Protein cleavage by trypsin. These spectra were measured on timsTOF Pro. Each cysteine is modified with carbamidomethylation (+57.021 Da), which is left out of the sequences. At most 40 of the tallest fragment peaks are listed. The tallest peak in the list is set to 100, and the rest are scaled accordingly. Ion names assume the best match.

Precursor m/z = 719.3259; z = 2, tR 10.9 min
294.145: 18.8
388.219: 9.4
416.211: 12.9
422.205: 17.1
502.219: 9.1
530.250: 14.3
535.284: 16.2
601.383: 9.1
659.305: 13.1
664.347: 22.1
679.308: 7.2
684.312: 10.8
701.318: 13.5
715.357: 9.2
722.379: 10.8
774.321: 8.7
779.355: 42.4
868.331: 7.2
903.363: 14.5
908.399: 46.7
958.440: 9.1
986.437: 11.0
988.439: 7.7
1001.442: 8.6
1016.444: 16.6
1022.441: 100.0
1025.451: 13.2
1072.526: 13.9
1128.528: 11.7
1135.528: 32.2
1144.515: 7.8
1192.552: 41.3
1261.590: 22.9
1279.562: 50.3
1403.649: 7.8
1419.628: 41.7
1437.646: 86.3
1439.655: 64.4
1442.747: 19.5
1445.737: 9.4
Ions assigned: 294.145 = y2, 388.219 = a5, 416.211 = b5, 422.205 = y3, 530.250 = b6, 535.284 = y4, 659.305 = b7, 715.357 = y6-CH4SO, 774.321 = b8, 779.355 = y6, 903.363 = b9, 908.399 = y7, 958.440 = y8-CH4SO, 1016.444 = b10, 1022.441 = y8, 1135.528 = y9, 1144.515 = b11, 1192.552 = y10, 1261.590 = y11-H2O, 1279.562 = y11, 1437.646 = precursor
Best hit: ASSGLNEDEIQKM(+15.99) - confident
Molecular formula: C57H96N16O25S
Explained intensity: 66%
Bond coverage: 10 of 12
Termini: one end was not made by the enzyme
Order not shown by the fragments: A1-S2, K12-M13